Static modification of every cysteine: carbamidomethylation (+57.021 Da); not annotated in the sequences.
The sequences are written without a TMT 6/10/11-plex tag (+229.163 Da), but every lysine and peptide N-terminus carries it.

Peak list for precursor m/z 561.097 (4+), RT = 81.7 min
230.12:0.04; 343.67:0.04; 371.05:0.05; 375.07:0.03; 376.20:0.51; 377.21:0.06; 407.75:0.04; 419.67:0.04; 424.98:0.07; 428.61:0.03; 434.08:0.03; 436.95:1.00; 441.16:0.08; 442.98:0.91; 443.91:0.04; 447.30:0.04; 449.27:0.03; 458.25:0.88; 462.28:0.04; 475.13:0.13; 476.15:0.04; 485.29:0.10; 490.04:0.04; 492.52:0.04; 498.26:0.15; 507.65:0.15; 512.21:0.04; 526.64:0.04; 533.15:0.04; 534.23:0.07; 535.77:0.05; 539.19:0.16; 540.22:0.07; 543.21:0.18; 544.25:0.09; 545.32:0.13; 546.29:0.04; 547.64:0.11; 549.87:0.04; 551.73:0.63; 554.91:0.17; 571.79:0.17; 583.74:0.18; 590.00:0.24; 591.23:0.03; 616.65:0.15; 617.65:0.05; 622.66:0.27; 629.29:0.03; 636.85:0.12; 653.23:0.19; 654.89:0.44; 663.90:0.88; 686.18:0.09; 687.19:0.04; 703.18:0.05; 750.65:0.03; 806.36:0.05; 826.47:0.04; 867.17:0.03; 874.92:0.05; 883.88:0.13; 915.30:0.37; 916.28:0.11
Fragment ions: {"376.20": "y1 +K", "475.13": "y2 +V", "590.00": "y3 +D", "915.30": "y6 +PDL", "458.25": "y6++", "636.85": "y7++ +K", "543.21": "b3 +LSL", "485.29": "b7++", "663.90": "b8++ +K", "826.47": "b11++ +PDL", "883.88": "b12++ +D", "686.18": "y4-NH3", "654.89": "b8-H2O++", "377.21": "y1 13C", "687.19": "y4-NH3 13C", "916.28": "y6 13C"}
Best hit: LSLPTDLKPDLDVK, secure
Calculated mass: 2240.3600 Da; Explained intensity: 42%; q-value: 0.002; Residues the ladder does not order: L1-L3, P4-L7, P9-L11

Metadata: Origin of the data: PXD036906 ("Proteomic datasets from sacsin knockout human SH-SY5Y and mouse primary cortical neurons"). Species sampled: Mus musculus. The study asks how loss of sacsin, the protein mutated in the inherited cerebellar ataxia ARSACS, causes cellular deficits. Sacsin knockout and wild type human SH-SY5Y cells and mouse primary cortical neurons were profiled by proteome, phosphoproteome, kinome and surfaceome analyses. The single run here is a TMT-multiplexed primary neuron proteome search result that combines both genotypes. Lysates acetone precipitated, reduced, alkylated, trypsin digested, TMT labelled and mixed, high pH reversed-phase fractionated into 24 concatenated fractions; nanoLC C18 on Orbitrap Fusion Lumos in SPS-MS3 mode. Digest: trypsin. Note that fragmentation was by CID. The fragment scans are low resolution (about ±0.5 m/z).